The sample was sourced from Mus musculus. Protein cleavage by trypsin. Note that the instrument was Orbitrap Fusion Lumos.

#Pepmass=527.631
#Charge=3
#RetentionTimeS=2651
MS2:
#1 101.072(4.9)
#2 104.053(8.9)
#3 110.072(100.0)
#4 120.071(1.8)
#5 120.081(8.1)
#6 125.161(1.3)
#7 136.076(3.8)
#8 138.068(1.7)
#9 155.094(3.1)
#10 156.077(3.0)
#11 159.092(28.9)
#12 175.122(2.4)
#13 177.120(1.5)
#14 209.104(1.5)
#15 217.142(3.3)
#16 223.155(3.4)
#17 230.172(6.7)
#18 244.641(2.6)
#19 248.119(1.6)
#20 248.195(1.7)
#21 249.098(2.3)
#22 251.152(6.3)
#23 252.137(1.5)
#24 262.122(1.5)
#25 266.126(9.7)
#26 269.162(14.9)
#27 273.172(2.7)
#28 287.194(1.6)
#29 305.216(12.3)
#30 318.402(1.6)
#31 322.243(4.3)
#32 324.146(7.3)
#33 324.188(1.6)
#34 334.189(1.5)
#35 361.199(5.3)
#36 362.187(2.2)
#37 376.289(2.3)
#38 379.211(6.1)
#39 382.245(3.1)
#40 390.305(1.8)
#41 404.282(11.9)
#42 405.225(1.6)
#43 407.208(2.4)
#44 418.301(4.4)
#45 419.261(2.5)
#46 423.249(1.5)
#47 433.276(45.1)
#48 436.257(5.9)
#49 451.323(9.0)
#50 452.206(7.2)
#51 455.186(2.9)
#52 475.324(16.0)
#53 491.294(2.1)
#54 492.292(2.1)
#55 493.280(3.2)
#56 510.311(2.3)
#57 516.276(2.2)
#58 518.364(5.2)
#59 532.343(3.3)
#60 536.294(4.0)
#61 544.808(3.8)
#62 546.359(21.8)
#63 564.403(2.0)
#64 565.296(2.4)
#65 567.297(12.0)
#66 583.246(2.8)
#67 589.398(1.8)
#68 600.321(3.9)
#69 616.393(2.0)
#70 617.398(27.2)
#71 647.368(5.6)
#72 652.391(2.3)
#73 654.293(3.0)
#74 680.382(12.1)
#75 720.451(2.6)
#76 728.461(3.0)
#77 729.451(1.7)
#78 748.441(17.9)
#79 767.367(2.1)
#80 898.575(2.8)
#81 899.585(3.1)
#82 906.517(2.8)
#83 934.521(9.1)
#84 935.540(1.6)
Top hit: (tmtpro)-QIAMWHQLHL
ID confidence: 99%
Modifications: a TMTpro tag on the N-terminus
Formula: C67[13C]7H114N18[15N]2O16S
Intensity explained: 65%
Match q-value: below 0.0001
Neutral mass: 1579.871 Da
Order taken from the database: H9-L10
Identified fragments: 110.072 -> H immonium, 433.276 -> b1, 159.092 -> W immonium, 617.398 -> b3, 546.359 -> b2, 748.441 -> b4, 269.162 -> y2, 305.216 -> cleaved tag, 266.126 -> internal HQ, 934.521 -> b5, 104.053 -> M immonium, 324.146 -> internal WH, 452.206 -> internal WHQ, 251.152 -> y2-H2O, 379.211 -> internal HQL, 647.368 -> y5, 518.364 -> a2, 101.072 -> Q immonium, 536.294 -> b6²⁺, 600.321 -> b7²⁺, 493.280 -> y4-NH3, 382.245 -> y3, 455.186 -> internal MWH, 583.246 -> internal MWHQ, 510.311 -> y4, 589.398 -> a3, 324.188 -> y5²⁺